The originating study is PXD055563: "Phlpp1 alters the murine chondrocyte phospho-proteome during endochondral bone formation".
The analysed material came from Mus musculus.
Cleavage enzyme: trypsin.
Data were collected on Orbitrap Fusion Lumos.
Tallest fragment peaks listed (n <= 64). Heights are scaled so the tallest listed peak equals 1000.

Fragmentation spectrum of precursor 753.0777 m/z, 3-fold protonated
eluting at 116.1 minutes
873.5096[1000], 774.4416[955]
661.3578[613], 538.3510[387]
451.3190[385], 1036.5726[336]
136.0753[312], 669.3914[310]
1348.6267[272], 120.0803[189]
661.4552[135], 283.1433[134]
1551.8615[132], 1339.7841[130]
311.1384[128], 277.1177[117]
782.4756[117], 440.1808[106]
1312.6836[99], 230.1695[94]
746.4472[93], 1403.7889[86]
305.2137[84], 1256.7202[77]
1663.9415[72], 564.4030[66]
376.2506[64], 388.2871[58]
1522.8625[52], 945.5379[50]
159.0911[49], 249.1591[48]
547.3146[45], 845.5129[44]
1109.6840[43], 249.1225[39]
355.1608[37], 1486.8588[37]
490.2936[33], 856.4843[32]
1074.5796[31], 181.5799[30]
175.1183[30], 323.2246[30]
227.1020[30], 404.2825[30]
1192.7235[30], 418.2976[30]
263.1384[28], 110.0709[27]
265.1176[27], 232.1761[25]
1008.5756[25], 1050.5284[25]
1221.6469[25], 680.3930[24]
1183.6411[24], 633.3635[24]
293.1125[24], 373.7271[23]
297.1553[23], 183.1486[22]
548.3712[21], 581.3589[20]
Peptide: (tmtpro)-ANGNLVYFEYIMSK(tmtpro)
Estimated probability: 99%
Not ruled out: none close
PTMs: a TMTpro tag on the N-terminus and a TMTpro tag on K14
Formula: C92[13C]14H163N19[15N]4O28S
Monoisotopic mass: 2256.2110 Da
Mass error: +0.1 ppm
Cleavages seen: 13 of 13
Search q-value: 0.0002
Species: Mus musculus
Annotation:
451.3190 → y1
538.3510 → y2
669.3914 → y3
782.4756 → y4
945.5379 → y5
1074.5796 → y6
1221.6469 → y7
376.2506 → b1
490.2936 → b2
547.3146 → b3
661.3578 → b4
774.4416 → b5
873.5096 → b6
1036.5726 → b7
1183.6411 → b8
1312.6836 → b9
856.4843 → b6-NH3
633.3635 → a4
746.4472 → a5
845.5129 → a6
1008.5756 → a7
249.1225 → int(FE-CO)
263.1384 → int(VY)
265.1176 → int(EY-CO)
277.1177 → int(FE)
283.1433 → int(YF-CO)
293.1125 → int(EY)
311.1384 → int(YF)
440.1808 → int(YFE)
120.0803 → imm. F
136.0753 → imm. Y
305.2137 → whole tag